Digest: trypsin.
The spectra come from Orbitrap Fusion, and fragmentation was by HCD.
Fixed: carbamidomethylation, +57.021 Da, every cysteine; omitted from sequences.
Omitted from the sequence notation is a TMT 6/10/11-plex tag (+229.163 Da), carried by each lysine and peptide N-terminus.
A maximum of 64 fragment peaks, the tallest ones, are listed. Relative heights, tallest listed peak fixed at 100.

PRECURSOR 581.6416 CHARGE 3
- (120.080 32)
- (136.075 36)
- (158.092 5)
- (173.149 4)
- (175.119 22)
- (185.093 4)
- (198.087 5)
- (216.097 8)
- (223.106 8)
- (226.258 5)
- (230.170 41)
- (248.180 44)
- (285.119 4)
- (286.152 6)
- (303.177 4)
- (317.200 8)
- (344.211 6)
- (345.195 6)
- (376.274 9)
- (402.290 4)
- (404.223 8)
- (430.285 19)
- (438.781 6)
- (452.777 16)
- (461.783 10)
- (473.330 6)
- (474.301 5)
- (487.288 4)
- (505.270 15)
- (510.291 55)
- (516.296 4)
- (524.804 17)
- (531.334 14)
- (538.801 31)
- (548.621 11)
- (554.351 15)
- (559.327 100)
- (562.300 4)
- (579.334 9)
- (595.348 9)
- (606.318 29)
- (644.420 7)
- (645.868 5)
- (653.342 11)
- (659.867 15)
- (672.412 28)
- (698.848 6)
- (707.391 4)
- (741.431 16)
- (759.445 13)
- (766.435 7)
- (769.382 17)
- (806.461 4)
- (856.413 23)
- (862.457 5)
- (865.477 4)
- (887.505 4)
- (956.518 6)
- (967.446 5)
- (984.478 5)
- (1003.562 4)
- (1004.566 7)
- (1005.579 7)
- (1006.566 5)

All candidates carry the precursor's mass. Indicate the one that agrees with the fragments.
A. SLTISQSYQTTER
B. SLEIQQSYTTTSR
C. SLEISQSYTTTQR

SLEISQSYTTTQR (C). Matched b and y ions by option: 5 for A, 5 for B and 14 for C.

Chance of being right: 99%
Peak annotations: 136.075 [Y immonium], 158.092 [y(1)-NH3], 175.119 [y(1)], 198.087 [int SQ-H2O], 216.097 [int SQ], 230.170 [whole tag], 286.152 [y(2)-NH3], 303.177 [y(2)], 317.200 [b(1)], 402.290 [a(2)], 404.223 [y(3)], 430.285 [b(2)], 505.270 [y(4)], 531.334 [a(3)], 559.327 [b(3)], 606.318 [y(5)], 644.420 [a(4)], 672.412 [b(4)], 741.431 [b(5)-H2O], 759.445 [b(5)], 769.382 [y(6)], 856.413 [y(7)], 887.505 [b(6)], 956.518 [b(7)-H2O], 967.446 [y(8)-NH3], 984.478 [y(8)]